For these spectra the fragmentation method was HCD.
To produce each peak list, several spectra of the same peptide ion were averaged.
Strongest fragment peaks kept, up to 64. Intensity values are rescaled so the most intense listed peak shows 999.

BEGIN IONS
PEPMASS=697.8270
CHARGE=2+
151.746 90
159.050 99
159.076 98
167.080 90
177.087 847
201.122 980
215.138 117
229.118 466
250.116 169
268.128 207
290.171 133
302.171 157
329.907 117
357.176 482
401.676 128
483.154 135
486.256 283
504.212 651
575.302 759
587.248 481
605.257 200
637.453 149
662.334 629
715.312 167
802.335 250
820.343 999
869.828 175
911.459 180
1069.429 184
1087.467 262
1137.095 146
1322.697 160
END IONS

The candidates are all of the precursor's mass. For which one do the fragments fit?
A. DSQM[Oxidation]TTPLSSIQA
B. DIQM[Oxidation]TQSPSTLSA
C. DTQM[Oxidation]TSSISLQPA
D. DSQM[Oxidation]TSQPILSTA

Option B, DIQM[Oxidation]TQSPSTLSA. Per candidate, the matched b and y ions number 0 for A, 9 for B, 0 for C and 0 for D.

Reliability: 99%
Interpreted peaks: 159.076 -> y2-H2O, 177.087 -> y2, 201.122 -> a2, 215.138 -> internal TL, 229.118 -> b2, 290.171 -> y3, 302.171 -> internal STL, 357.176 -> b3, 486.256 -> internal PSTLS, 504.212 -> b4, 575.302 -> y6, 587.248 -> b5-H2O, 605.257 -> b5, 662.334 -> y7, 715.312 -> b6-H2O, 802.335 -> b7-H2O, 820.343 -> b7, 1087.467 -> b10-H2O